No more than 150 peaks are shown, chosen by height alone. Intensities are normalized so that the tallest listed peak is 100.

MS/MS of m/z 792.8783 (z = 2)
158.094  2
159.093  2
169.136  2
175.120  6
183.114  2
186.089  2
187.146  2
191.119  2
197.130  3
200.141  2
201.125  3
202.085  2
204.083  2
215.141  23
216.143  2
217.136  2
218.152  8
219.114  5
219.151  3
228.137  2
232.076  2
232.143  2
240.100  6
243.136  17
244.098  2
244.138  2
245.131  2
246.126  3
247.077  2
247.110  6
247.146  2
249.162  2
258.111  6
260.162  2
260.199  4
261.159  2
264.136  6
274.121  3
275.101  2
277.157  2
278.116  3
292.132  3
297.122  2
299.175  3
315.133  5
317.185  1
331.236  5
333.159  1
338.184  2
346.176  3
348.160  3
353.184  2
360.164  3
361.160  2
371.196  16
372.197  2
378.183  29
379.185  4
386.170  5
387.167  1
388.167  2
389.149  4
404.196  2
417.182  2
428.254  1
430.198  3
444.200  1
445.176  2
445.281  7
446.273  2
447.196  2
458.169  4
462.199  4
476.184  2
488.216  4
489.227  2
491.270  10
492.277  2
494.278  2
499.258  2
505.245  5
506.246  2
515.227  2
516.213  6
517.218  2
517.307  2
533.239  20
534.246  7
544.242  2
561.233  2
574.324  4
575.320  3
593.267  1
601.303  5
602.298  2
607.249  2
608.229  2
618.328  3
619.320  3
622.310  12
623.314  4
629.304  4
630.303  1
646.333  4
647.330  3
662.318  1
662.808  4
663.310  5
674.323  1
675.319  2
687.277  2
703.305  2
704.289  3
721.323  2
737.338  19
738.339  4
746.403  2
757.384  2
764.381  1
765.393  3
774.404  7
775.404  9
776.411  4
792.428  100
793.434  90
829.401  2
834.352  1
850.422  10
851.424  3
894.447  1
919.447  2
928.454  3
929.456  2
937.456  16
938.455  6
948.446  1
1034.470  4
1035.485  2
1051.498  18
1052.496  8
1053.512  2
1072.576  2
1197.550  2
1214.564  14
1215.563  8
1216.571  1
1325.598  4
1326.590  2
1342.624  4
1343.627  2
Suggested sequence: LEQYNSLDMIC(cam)AK
Chance of being right: 99%
Other candidates: -
Molecular formula: C67H109N17O23S2; Monoisotopic mass: 1583.7324 Da; Precursor error: +6.1 ppm; Explained intensity: 39%; Bonds covered: 10 of 12; Protein match: Scolexin (100101171, Q1HPY5); Precursor neutral mass: 1583.742 Da; Order taken from the database: L1-E2, A12-K13
Fragment annotation: y3 378.183 | a2 215.141 | y6 737.338 | y9 1051.498 | b2 243.136 | y8 937.456 | b3 371.196 | y10 1214.564 | y5 622.310 | y4 491.270 | y7 850.422 | y9 iso1 1052.496 | y10 iso1 1215.563 | y2 218.152 | QY-CO internal 264.136 | EQ internal 258.111 | EQ-H2O internal 240.100 | y8 iso1 938.455 | y11-H2O^2+ iso1 663.310 | y6 iso1 738.339 | y11-NH3 1325.598 | y3 iso1 379.185 | y11-H2O^2+ 662.808 | y9-NH3 1034.470 | y11 1342.624 | y5 iso1 623.314 | QY internal 292.132 | y7 iso1 851.424 | y2-NH3 201.125 | y6-H2O^2+ 360.164 | NSLD internal 430.198 | YN internal 278.116 | y11-NH3 iso1 1326.590 | y4 iso1 492.277 | b3 iso1 372.197 | C(cam)A internal 232.076 | NS internal 202.085 | b2 iso1 244.138 | y11 iso1 1343.627 | y2-H2O 200.141 | a2 iso1 216.143 | SLDM internal 447.196 | y3-NH3 361.160 | b3-H2O 353.184 | C(cam)A-CO internal 204.083 | DM internal 247.077 | y8-H2O 919.447 | y10 iso2 1216.571

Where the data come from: The sample derives from Bombyx mori. Conditions of this sample: material: whole animal; time: egg, freshly laid (white); stage: egg. Cleaved with trypsin. Which instrument and fragmentation? Orbitrap Exploris 480 and HCD.